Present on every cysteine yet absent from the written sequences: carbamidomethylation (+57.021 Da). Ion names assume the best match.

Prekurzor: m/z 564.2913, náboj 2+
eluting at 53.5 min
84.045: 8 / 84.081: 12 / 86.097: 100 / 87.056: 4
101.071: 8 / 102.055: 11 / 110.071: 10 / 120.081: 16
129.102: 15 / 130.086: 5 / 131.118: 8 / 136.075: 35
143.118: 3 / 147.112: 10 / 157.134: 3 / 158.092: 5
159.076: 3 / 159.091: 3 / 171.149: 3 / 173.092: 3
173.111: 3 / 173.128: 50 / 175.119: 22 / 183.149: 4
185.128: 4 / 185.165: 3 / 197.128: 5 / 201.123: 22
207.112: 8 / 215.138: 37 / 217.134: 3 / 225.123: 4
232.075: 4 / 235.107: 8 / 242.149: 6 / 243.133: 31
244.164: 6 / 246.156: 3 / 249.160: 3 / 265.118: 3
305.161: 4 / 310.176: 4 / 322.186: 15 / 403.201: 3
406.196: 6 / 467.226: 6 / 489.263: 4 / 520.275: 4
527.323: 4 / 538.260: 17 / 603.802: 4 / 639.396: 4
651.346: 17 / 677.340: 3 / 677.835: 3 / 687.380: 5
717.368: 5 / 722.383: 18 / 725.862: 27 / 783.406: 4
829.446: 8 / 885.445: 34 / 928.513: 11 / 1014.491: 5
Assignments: 175.119 [y1 +R]; 467.226 [y3 +YE]; 538.260 [y4 +A]; 651.346 [y5 +L]; 722.383 [y6 +A]; 885.445 [y7 +Y]; 1014.491 [y8 +E]; 243.133 [b2 +LE]; 406.196 [b3 +Y]; 158.092 [y1-NH3]; 225.123 [b2-H2O]; 215.138 [a2]; 157.134 [int(AL-CO)]; 185.128 [int(AL)]; 207.112 [int(YA-CO)]; 235.107 [int(YA)]; 84.045 [imm. E-H2O]; 86.097 [imm. L/I]; 102.055 [imm. E]; 136.075 [imm. Y]
Assignment: LEYALAYER [0.99]
Modified residues: none | Monoisotopic mass: 1126.5659 Da | Intensity explained: 53% | Backbone bonds with an ion: 7 of 8 | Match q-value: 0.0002 | Measured neutral mass: 1126.568 Da

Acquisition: Cleavage enzyme: trypsin. Precursors were fragmented using HCD; instrument: Q Exactive HF-X.